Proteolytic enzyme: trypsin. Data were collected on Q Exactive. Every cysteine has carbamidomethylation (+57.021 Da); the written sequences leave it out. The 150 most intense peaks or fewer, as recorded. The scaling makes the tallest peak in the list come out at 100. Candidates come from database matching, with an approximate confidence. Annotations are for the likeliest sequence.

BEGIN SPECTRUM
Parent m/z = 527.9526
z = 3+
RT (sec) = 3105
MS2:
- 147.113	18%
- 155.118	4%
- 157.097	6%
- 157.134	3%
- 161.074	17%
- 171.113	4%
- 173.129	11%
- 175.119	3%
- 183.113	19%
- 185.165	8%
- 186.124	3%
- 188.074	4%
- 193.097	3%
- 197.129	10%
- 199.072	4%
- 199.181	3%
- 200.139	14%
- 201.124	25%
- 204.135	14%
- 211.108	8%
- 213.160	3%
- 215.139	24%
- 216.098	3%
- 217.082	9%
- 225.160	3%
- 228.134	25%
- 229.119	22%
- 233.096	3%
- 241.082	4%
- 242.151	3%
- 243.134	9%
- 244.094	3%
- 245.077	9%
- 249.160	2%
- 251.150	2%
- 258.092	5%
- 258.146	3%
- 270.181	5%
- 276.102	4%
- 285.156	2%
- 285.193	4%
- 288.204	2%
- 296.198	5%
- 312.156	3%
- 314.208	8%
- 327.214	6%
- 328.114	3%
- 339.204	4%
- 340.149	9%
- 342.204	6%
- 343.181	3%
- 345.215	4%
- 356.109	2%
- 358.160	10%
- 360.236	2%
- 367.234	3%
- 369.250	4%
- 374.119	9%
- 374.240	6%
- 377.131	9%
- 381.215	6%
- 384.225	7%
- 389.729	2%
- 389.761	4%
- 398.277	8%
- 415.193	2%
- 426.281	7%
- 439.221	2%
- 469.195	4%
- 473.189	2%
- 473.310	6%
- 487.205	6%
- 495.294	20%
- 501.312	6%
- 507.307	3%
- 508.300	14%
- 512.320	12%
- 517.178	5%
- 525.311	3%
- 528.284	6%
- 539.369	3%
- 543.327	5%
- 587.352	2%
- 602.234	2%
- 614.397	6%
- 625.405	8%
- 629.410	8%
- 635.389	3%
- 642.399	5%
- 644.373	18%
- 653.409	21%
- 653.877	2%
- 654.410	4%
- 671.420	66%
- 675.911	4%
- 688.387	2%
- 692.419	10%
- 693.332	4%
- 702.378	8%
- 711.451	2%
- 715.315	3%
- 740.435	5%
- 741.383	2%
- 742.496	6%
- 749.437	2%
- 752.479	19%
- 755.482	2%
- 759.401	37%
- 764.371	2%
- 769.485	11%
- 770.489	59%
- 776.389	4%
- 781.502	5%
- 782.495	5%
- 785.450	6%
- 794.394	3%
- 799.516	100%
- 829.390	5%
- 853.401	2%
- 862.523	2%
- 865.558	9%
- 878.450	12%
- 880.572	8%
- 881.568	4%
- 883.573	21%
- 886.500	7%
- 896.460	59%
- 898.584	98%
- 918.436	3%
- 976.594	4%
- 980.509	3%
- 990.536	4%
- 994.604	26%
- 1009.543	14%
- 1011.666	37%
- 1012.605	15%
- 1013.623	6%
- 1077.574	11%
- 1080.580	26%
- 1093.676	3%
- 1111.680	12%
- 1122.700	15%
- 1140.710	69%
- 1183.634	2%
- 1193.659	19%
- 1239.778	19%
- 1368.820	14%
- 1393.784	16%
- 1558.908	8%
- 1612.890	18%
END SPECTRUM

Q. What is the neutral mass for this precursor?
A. It comes to 1580.836 Da, via (m/z − 1.00728) × 3.

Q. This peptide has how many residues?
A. A total of 17 residues.

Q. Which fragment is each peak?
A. [(147.11, "y1"), (161.07, "a2"), (186.12, "y2-H2O"), (204.14, "y2"), (258.09, "b3-H2O"), (276.10, "b3"), (374.24, "y4"), (473.31, "y5"), (587.35, "y7"), (644.37, "y8"), (653.88, "y14(2+)"), (688.39, "y15-H2O(2+)"), (759.40, "y9"), (896.46, "y10"), (1009.54, "y11"), (1080.58, "y12"), (1193.66, "y13"), (1393.78, "y15")]

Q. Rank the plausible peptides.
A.
- GMSLIALHN[Deamidated]GGGVGIGK [firm]

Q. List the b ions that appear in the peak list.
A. b3.